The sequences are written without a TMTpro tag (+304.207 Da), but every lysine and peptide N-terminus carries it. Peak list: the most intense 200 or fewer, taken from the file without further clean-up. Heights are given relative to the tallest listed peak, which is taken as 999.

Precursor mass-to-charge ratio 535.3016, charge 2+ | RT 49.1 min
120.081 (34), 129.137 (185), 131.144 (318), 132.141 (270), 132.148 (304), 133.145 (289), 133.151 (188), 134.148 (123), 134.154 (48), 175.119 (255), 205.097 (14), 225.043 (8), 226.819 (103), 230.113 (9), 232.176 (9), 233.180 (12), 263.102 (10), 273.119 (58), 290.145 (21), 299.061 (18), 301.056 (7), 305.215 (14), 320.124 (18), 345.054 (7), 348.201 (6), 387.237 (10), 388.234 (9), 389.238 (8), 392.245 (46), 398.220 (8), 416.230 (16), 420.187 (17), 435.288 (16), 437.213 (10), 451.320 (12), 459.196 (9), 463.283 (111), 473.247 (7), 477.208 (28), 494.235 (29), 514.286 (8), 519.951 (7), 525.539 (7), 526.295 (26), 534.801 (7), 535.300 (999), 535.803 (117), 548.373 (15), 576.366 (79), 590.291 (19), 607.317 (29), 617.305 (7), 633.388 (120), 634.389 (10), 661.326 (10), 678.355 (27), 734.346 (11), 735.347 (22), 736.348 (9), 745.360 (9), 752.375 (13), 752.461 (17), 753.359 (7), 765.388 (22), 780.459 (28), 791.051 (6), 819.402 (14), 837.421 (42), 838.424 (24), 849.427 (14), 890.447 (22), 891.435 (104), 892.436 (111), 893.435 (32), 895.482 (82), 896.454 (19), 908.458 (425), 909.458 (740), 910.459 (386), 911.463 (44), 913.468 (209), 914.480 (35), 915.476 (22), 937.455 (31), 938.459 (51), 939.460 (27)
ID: SAIGFDR
Estimated confidence: 0.99
Error: -0.2 ppm
Matched intensity: 59%
Bonds covered: 6 of 6
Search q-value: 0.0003
Residues whose order the peaks leave open: none
Peak labels: 535.300 is precursor++; 131.144 is tag reporter; 132.148 is tag reporter; 133.145 is tag reporter; 132.141 is tag reporter; 175.119 is y1; 133.151 is tag reporter; 129.137 is tag reporter; 134.148 is tag reporter; 633.388 is b4; 535.803 is precursor++ M+1; 463.283 is b2; 895.482 is b6; 576.366 is b3; 273.119 is y2-NH3; 134.154 is tag reporter; 392.245 is b1; 120.081 is F immonium; 607.317 is y5; 494.235 is y4; 477.208 is y4-NH3; 780.459 is b5; 678.355 is y6; 526.295 is precursor-H2O++; 290.145 is y2; 590.291 is y5-NH3; 320.124 is int GFD; 752.461 is a5; 420.187 is y3-NH3; 435.288 is a2; 548.373 is a3; 305.215 is tag ion; 634.389 is b4 M+1; 661.326 is y6-NH3; 437.213 is y3

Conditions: The proteins underwent trypsin digestion. Mass spectrometer: Orbitrap Fusion Lumos.